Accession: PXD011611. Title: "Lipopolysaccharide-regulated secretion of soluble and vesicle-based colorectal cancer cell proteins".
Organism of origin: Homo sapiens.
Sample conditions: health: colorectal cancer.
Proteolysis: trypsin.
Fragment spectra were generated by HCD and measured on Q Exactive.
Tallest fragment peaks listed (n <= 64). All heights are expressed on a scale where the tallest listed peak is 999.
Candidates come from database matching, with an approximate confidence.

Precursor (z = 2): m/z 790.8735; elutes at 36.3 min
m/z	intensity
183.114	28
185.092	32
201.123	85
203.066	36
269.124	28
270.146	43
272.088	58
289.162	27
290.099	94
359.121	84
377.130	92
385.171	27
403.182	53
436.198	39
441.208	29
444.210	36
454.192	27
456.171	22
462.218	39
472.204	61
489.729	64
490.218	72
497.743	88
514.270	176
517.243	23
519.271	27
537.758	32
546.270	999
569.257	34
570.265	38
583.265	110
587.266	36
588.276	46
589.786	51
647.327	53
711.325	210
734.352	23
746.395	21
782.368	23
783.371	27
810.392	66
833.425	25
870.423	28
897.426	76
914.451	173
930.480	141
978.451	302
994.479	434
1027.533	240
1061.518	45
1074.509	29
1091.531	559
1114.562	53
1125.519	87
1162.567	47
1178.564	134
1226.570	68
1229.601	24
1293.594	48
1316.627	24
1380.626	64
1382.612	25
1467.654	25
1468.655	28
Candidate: ISSDSPPSVQFM[Oxidation]NR
How sure: 99%
Other candidates: n/a
Mods: oxidation on M12 | Calculated mass: 1579.7301 Da | Precursor error: +1.5 ppm | Matched intensity: 79% | Bond coverage: 12 of 13 | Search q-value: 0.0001 | Protein match: C-X-C motif chemokine 16 (CXCL16, Q9H2A7) | Residues: 44-57 | Protein's organism: Homo sapiens | Order taken from the database: N13-R14
Peaks accounted for:
ion	m/z
b2-H2O	183.114
internal SP	185.092
b2	201.123
internal SD	203.066
b3-H2O	270.146
internal SSD-H2O	272.088
y2	289.162
internal SSD	290.099
internal SSDS	377.130
b4-H2O	385.171
b4	403.182
y3	436.198
a5	462.218
b5-H2O	472.204
b5	490.218
y8²⁺	497.743
y9-CH4SO²⁺	514.270
y4-CH4SO	519.271
y9-NH3²⁺	537.758
y9²⁺	546.270
b6-H2O	569.257
y4	583.265
b6	587.266
y10²⁺	589.786
y5-CH4SO	647.327
y5	711.325
y6-CH4SO	746.395
y6	810.392
y7-CH4SO	833.425
b9	870.423
y7	897.426
y8-CH4SO	930.480
y8	994.479
y9-CH4SO	1027.533
y9-NH3	1074.509
y9	1091.531
y10-CH4SO	1114.562
y10	1178.564
y11	1293.594
y12-CH4SO	1316.627
y12	1380.626
y13	1467.654
y13 M+1	1468.655